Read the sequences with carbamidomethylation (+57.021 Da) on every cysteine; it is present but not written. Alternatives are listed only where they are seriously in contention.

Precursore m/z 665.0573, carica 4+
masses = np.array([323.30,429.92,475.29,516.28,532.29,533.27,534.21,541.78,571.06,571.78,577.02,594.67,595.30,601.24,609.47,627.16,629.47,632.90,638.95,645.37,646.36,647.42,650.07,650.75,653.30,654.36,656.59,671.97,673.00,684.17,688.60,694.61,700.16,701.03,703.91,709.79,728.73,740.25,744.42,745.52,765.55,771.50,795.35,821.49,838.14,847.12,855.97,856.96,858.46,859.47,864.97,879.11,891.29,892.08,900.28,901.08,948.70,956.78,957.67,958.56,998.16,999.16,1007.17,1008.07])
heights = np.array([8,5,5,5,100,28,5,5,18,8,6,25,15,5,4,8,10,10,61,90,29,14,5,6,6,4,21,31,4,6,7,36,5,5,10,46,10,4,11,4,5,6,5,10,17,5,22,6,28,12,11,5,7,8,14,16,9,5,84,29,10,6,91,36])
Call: WVQEGGSDQRPGPCSSAAAAGPCRR
Posterior probability: 0.90
PTMs: only the fixed ones
Molecular formula: C107H169N39O37S2
Calculated monoisotopic mass: 2656.1983 Da
Precursor error: +0.7 ppm
Bond coverage: 6 of 24
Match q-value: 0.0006
From protein: Isoform 2 of Tumor necrosis factor receptor superfamily member 18 (TNFRSF18, Q9Y5U5-2)
Organism: Homo sapiens
Order taken from the database: W1-S7, D8-P11, G12-S15, G21-R25
Assignments: 645.37 y5, 858.46 y8 +AAA, 709.79 y14 2+, 957.67 y18 2+, 638.95 y18 3+, 744.42 b7, 821.49 b15 2+, 864.97 b16 2+ +S, 1007.17 b20 2+, 948.70 y18-H2O 2+, 855.97 b16-H2O 2+, 998.16 b20-H2O 2+, 900.28 y17 2+ or b17 2+, 646.36 y5 isotope, 745.52 b7 isotope

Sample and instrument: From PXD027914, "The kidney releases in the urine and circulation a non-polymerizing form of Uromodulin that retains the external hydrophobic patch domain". The biological source of the sample is Homo sapiens. Sample conditions: method: Orbitrap Fusion Lumos, trypsin digest, CID. Protease used: trypsin. Precursors were fragmented using CID. Fragments were measured at unit resolution, so match them within 0.5 m/z.